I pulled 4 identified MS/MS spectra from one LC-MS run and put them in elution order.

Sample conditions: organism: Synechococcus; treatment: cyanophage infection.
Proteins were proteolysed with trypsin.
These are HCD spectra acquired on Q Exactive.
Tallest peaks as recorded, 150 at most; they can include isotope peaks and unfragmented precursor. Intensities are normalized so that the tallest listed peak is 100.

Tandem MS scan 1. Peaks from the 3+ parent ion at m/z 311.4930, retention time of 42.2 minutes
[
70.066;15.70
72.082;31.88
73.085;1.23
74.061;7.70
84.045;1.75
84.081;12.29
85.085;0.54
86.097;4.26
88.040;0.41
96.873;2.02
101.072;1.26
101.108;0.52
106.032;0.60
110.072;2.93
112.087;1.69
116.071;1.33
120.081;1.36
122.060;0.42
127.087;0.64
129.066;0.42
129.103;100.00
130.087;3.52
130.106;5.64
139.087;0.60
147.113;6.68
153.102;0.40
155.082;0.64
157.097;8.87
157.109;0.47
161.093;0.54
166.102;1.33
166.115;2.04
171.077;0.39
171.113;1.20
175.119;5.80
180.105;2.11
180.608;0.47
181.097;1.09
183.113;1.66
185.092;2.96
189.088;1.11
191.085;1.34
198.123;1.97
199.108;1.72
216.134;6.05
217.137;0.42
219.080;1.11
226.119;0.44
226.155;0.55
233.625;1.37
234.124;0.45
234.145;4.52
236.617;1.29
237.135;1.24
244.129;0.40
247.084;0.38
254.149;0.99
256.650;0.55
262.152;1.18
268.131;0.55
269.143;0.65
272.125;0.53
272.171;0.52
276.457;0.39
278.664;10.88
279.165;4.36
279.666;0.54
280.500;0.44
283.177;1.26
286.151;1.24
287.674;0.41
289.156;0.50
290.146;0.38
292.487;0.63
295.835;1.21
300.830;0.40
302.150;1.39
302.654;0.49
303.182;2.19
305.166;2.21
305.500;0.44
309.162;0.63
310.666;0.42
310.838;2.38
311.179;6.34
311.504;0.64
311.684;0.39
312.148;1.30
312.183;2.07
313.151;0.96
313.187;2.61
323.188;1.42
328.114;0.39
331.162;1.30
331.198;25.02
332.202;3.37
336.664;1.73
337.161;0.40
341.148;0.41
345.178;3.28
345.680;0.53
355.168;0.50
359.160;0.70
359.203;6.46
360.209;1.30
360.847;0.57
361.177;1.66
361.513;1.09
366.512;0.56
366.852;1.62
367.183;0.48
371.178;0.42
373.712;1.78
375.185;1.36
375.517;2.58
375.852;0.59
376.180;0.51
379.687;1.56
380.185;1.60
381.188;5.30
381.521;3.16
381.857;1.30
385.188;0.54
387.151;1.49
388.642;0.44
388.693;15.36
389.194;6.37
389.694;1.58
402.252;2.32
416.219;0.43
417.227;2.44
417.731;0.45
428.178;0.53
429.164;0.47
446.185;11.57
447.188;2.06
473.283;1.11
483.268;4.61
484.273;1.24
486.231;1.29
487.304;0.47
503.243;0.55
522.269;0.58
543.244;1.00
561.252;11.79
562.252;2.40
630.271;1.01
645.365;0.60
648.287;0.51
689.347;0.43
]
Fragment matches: 147.113 y1, 74.061 y1^2, 234.145 y2, 331.198 y3, 166.102 y3^2, 561.252 y5, 689.347 y6, 345.178 y6^2, 388.693 y7^2, 292.487 y8^3, 157.097 b2, 244.129 b3, 130.087 y1-NH3, 313.187 y3-H2O, 543.244 y5-H2O, 272.125 y5-H2O^2, 336.664 y6-NH3^2, 379.687 y7-H2O^2, 139.087 b2-H2O, 226.119 b3-H2O, 129.103 a2, 216.134 a3, 185.092 int. PS, 313.151 int. SKD-H2O, 328.114 int. DDP, 331.162 int. SKD, 446.185 int. SKDD, 70.066 imm(P), 72.082 imm(V), 84.081 imm(K-NH3), 88.040 imm(D), 101.108 imm(K), 73.085 imm(V) M+1, 85.085 imm(K-NH3) M+1, 130.106 a2 M+1, 217.137 a3 M+1, 332.202 y3 M+1, 345.680 y6^2 M+1, 389.194 y7^2 M+1, 389.694 y7^2 M+2, 447.188 int. SKDD M+1, 562.252 y5 M+1
ID: GVSKDDPSK
Confidence in the match: 90%

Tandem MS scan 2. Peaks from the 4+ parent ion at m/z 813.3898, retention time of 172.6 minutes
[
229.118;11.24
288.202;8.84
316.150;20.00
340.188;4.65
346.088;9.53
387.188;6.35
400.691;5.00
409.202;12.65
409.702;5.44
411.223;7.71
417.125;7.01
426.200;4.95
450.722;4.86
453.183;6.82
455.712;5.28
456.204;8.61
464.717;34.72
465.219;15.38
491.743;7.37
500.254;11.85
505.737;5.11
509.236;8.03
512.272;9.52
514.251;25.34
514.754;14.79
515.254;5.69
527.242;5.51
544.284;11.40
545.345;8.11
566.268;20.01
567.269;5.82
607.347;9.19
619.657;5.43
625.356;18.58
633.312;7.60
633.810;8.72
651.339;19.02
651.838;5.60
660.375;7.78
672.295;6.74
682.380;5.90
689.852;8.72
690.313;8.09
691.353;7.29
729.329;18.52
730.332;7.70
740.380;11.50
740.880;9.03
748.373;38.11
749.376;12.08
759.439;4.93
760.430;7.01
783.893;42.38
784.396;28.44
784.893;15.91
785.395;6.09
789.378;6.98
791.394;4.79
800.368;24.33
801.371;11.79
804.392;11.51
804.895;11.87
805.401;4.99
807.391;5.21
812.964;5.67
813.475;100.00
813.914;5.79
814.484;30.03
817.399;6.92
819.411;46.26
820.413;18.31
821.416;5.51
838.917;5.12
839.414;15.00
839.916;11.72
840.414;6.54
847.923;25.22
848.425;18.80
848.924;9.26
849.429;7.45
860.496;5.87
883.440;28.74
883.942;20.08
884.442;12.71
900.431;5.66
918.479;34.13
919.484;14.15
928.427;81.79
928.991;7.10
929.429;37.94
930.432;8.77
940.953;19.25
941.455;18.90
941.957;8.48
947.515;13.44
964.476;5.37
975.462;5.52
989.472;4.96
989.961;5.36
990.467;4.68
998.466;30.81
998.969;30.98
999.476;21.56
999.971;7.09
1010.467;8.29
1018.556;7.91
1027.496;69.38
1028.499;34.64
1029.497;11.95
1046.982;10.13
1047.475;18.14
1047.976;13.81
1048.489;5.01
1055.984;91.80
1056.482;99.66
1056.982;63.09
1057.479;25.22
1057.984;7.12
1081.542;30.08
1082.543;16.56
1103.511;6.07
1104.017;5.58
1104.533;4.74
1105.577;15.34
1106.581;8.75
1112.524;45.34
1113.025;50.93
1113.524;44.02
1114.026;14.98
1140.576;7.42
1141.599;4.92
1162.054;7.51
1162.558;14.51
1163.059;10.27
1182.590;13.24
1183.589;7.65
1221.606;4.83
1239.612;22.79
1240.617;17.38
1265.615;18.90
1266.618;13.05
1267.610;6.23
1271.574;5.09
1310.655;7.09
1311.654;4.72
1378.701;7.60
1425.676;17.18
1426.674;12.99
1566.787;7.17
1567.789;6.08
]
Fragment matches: 288.202 y2, 545.345 y4, 660.375 y5, 759.439 y6, 947.515 y8, 1018.556 y9, 340.188 y9^3, 1105.577 y10, 1265.615 y11, 633.312 y11^2, 1378.701 y12, 689.852 y12^2, 740.380 y13^2, 1566.787 y14, 783.893 y14^2, 847.923 y15^2, 883.440 y16^2, 940.953 y17^2, 998.466 y18^2, 1055.984 y19^2, 1112.524 y20^2, 1162.054 y21^2, 453.183 b4, 566.268 b5, 729.329 b6, 800.368 b7, 400.691 b7^2, 928.427 b8, 464.717 b8^2, 1027.496 b9, 514.251 b9^2, 1140.576 b10, 544.284 y10-H2O^2, 838.917 y15-H2O^2, 839.414 y15-NH3^2, 989.472 y18-H2O^2, 989.961 y18-NH3^2, 1046.982 y19-H2O^2, 1047.475 y19-NH3^2, 1103.511 y20-H2O^2, 455.712 b8-H2O^2, 456.204 b8-NH3^2, 1010.467 b9-NH3, 505.737 b9-NH3^2, 900.431 a8, 229.118 int. ID, 316.150 int. TVD, 346.088 int. DDD, 417.125 int. DDDA, 465.219 b8^2 M+1, 514.754 b9^2 M+1, 515.254 b9^2 M+2, 567.269 b5 M+1, 633.810 y11^2 M+1, 730.332 b6 M+1, 740.880 y13^2 M+1, 784.396 y14^2 M+1, 784.893 y14^2 M+2, 785.395 y14^2 M+3, 801.371 b7 M+1, 839.916 y15-NH3^2 M+1, 840.414 y15-NH3^2 M+2, 848.425 y15^2 M+1, 848.924 y15^2 M+2, 849.429 y15^2 M+3, 883.942 y16^2 M+1, 884.442 y16^2 M+2, 929.429 b8 M+1, 930.432 b8 M+2, 941.455 y17^2 M+1, 941.957 y17^2 M+2, 990.467 y18-NH3^2 M+1, 998.969 y18^2 M+1, 999.476 y18^2 M+2, 999.971 y18^2 M+3, 1028.499 b9 M+1, 1029.497 b9 M+2, 1047.976 y19-NH3^2 M+1, 1056.482 y19^2 M+1, 1056.982 y19^2 M+2, 1057.479 y19^2 M+3, 1104.017 y20-H2O^2 M+1, 1106.581 y10 M+1, 1113.025 y20^2 M+1, 1113.524 y20^2 M+2, 1114.026 y20^2 M+3, 1162.558 y21^2 M+1, 1163.059 y21^2 M+2, 1266.618 y11 M+1, 1267.610 y11 M+2, 1567.789 y14 M+1
ID: SNNHIYAQVIDDDAQSTLC(+57.02)SASTVDKELR
Confidence in the match: 99%

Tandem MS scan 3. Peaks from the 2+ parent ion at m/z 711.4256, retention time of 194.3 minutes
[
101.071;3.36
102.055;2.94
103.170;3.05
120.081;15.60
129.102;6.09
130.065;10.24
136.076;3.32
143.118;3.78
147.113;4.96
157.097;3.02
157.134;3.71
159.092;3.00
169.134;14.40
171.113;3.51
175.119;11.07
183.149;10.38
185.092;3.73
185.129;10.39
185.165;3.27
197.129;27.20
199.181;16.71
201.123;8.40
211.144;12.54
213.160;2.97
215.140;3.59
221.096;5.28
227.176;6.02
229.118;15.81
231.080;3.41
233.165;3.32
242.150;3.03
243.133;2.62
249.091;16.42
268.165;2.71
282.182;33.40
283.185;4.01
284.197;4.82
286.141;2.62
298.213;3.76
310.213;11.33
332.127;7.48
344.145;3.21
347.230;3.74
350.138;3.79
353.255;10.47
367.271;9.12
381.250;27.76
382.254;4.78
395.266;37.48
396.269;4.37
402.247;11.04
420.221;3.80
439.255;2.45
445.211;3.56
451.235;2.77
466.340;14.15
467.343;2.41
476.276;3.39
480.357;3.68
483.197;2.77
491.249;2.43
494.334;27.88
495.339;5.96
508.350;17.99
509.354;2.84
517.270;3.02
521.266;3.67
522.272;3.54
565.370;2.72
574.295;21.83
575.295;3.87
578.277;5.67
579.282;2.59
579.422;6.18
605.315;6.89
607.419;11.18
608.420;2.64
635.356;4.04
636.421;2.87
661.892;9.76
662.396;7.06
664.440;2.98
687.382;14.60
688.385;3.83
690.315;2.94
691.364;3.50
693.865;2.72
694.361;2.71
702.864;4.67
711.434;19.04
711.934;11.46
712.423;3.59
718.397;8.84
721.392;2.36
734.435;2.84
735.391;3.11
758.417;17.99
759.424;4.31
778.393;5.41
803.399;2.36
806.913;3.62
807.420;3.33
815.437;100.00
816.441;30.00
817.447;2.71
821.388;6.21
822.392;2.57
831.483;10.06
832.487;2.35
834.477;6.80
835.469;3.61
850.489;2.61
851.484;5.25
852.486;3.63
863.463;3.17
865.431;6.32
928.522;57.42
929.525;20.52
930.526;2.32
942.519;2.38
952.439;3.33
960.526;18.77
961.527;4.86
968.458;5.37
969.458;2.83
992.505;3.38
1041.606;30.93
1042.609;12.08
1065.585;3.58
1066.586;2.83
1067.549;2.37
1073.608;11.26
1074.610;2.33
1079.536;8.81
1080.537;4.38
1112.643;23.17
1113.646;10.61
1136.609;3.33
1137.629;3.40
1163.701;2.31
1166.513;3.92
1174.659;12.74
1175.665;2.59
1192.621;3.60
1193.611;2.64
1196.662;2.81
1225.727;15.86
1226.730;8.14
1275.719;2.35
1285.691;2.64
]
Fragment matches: 175.119 y1, 402.247 y3, 517.270 y4, 574.295 y5, 687.382 y6, 758.417 y7, 815.437 y8, 928.522 y9, 1041.606 y10, 1112.643 y11, 1225.727 y12, 661.892 y13^2, 197.129 b2, 310.213 b3, 381.250 b4, 494.334 b5, 607.419 b6, 664.440 b7, 169.134 a2, 353.255 a4, 466.340 a5, 579.422 a6, 143.118 int. IG-CO, 157.134 int. LA-CO, 171.113 int. IG, 183.149 int. PL-CO, 185.129 int. LA, 199.181 int. LI-CO, 211.144 int. PL, 227.176 int. LI, 242.150 int. IGA, 282.182 int. PLA, 284.197 int. LIG, 286.141 int. LGD, 298.213 int. LAL, 395.266 int. PLAL, 508.350 int. PLALI, 565.370 int. PLALIG, 101.071 imm(Q), 283.185 int. PLA M+1, 382.254 b4 M+1, 396.269 int. PLAL M+1, 467.343 a5 M+1, 495.339 b5 M+1, 509.354 int. PLALI M+1, 575.295 y5 M+1, 608.420 b6 M+1, 662.396 y13^2 M+1, 688.385 y6 M+1, 759.424 y7 M+1, 816.441 y8 M+1, 817.447 y8 M+2, 929.525 y9 M+1, 930.526 y9 M+2, 1042.609 y10 M+1, 1113.646 y11 M+1, 1226.730 y12 M+1
ID: VPLALIGALGDQVR
Confidence in the match: 99%

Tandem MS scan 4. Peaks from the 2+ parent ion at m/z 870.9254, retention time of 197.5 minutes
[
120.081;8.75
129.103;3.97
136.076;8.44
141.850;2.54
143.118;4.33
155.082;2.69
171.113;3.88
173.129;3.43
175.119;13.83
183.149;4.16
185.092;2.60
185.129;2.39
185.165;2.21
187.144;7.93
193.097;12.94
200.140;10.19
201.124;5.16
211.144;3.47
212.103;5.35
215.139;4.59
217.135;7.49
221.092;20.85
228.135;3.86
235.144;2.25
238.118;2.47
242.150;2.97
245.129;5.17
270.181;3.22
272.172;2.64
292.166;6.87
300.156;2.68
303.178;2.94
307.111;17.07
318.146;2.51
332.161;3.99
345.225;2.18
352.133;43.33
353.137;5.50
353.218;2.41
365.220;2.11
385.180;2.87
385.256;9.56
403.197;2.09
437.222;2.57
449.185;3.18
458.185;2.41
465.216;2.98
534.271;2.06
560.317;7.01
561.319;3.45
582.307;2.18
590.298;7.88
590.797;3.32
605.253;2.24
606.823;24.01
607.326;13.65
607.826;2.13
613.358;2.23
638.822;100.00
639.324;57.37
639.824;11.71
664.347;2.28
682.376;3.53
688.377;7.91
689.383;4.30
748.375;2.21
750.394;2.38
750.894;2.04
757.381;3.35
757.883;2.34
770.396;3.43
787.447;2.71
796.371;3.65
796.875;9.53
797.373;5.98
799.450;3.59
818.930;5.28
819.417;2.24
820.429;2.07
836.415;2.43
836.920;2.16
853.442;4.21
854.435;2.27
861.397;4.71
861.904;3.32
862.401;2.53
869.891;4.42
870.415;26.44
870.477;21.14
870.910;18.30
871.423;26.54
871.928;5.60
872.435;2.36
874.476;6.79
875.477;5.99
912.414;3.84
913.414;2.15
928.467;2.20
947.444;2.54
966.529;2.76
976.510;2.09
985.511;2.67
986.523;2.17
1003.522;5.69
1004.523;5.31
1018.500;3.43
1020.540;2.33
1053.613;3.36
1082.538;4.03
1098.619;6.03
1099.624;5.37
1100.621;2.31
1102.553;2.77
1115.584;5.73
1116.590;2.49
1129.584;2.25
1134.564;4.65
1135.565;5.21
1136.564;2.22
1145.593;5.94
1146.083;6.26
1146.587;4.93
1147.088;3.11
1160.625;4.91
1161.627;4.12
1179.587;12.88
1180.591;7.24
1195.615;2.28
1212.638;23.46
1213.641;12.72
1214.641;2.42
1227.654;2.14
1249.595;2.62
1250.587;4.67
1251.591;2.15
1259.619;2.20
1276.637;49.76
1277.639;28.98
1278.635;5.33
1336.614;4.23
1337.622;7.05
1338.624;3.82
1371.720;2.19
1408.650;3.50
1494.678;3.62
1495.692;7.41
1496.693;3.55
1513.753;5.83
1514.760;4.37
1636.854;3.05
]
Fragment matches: 175.119 y1, 1082.538 y10, 1179.587 y11, 590.298 y11^2, 1276.637 y12, 638.822 y12^2, 221.092 b2, 352.133 b3, 465.216 b4, 1115.584 y11-CH4SO, 1212.638 y12-CH4SO, 1259.619 y12-NH3, 606.823 y12-CH4SO^2, 1371.720 y13-H2O, 193.097 a2, 437.222 a4, 143.118 int. GL-CO, 155.082 int. PG, 171.113 int. GL, 173.129 int. LS-CO, 183.149 int. LP-CO, 201.124 int. LS, 211.144 int. LP, 318.146 int. VAM(+15.99), 365.220 int. LPPG, 120.081 imm(F), 136.076 imm(Y), 353.137 b3 M+1, 590.797 y11^2 M+1, 607.326 y12-CH4SO^2 M+1, 607.826 y12-CH4SO^2 M+2, 639.324 y12^2 M+1, 639.824 y12^2 M+2, 1116.590 y11-CH4SO M+1, 1180.591 y11 M+1, 1213.641 y12-CH4SO M+1, 1214.641 y12-CH4SO M+2, 1277.639 y12 M+1, 1278.635 y12 M+2
ID: GYMLPPGLSFVAM(+15.99)GER
Confidence in the match: 90%